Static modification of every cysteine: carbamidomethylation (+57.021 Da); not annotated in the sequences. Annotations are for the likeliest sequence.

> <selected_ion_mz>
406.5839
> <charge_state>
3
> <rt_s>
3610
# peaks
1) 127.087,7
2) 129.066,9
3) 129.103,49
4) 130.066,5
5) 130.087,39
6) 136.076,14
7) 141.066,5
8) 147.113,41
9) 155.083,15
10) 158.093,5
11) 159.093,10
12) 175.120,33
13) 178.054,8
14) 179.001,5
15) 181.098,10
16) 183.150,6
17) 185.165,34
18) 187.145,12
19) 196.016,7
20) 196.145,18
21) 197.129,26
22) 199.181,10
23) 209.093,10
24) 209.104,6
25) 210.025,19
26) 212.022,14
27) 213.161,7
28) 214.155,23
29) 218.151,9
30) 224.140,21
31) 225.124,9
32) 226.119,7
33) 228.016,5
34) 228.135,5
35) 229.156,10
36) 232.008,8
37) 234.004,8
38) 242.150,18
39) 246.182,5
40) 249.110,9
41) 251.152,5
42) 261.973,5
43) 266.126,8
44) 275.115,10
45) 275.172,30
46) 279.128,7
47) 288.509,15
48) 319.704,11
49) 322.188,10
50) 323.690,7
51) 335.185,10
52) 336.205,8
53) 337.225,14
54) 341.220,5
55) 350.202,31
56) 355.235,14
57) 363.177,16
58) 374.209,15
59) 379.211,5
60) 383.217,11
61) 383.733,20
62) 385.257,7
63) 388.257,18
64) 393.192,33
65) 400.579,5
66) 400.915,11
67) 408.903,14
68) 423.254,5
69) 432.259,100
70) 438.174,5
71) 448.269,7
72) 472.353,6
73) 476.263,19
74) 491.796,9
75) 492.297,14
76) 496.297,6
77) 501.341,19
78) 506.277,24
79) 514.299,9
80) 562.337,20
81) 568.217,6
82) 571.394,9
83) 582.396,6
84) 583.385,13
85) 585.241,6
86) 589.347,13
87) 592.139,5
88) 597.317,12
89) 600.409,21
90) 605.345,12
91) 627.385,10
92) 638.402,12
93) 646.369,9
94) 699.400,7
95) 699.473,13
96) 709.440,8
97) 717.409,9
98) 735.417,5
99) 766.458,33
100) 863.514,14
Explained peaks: {"147.113": "y1 +K", "218.151": "y2 +A", "275.172": "y3 +G", "388.257": "y4 +I", "501.341": "y5 +L", "638.402": "y6 +H", "319.704": "y6++", "709.440": "y7 +A", "766.458": "y8 +G", "383.733": "y8++", "863.514": "y9 +P", "432.259": "y9++", "288.509": "y9+++", "242.150": "b2 +QL", "355.235": "b3 +I", "717.409": "b7", "129.103": "y1-H2O", "130.087": "y1-NH3", "224.140": "b2-H2O", "225.124": "b2-NH3", "337.225": "b3-H2O", "562.337": "b6-H2O", "699.400": "b7-H2O", "350.202": "b7-H2O++", "491.796": "b10-H2O++", "214.155": "a2", "400.579": "precursor-H2O+++", "127.087": "internal-PG-CO", "129.066": "internal-GA", "155.083": "internal-PG", "209.104": "internal-AH", "226.119": "internal-PGA", "251.152": "internal-HL", "266.126": "internal-GAH", "322.188": "internal-AHL", "363.177": "internal-PGAH", "379.211": "internal-GAHL", "476.263": "internal-PGAHL", "589.347": "internal-PGAHLI"}
Proposed peptides:
#1 QLIPGAHLIGAK [99%]
Chemical formula: C56H96N16O14 | Calculated mass: 1216.7292 Da | Mass error: +0.6 ppm | Intensity explained: 52% | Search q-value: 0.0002 | Source protein: DAGKc domain-containing protein (CHLRE_12g530550v5, A0A2K3D4S3) | Protein positions: 58-69 | Protein's organism: Chlamydomonas reinhardtii | Observed mass: 1216.730 Da | Residues whose order the peaks leave open: Q1-L2

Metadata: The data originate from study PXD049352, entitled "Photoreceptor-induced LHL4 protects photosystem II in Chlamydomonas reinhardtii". The material is from Chlamydomonas reinhardtii. Enzymatic digestion was performed using trypsin. The spectra were recorded on Orbitrap Exploris 480.